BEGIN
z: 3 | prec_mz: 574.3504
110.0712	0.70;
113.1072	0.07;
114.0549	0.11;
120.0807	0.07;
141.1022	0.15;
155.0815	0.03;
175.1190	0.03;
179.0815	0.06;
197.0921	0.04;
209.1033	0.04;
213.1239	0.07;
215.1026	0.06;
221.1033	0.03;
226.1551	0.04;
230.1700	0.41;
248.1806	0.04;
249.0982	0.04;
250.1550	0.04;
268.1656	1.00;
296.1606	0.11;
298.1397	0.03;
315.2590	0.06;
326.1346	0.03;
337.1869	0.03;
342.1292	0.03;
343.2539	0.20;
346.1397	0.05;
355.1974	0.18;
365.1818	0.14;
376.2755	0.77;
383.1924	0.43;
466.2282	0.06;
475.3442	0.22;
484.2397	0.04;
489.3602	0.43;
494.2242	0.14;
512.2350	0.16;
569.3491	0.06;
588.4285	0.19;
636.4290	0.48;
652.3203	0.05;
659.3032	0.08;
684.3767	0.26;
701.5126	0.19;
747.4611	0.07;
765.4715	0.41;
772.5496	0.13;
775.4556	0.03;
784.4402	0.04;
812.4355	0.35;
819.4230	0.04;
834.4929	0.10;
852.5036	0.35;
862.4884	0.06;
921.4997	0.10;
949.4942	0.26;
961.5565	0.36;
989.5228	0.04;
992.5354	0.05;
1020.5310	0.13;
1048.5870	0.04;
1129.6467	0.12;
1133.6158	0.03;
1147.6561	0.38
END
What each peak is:
y1: 376.2755
y2: 475.3442
y3: 588.4285
y4: 701.5126
y5: 772.5496
b1: 343.2539
b3: 569.3491
b4: 684.3767
b5: 812.4355
b6: 949.4942
b7: 1020.5310
b8: 1133.6158
a1: 315.2590
a5: 784.4402
a6: 921.4997
a7: 992.5354
internal-PED: 342.1292
imm H: 110.0712
intact tag: 230.1700
Best candidate: (+229.16)-IPEDQHALLVK(+229.16), probability 99%
Mods: a TMT 6/10/11-plex tag on the N-terminus and a TMT 6/10/11-plex tag on K11
Matched intensity: 40%
Bonds covered: 9 of 10
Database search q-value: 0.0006
Source protein: E3 UFM1-protein ligase 1 (UFL1, O94874)
Location: 720-730
Observed mass: 1720.029 Da
Order not fixed by the main ion series: P2-E3

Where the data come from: The biological material was derived from Homo sapiens. Enzyme: trypsin. The instrument was Q Exactive HF-X. Fragment m/z values are singly charged equivalents where a charge could be assigned, and as recorded otherwise.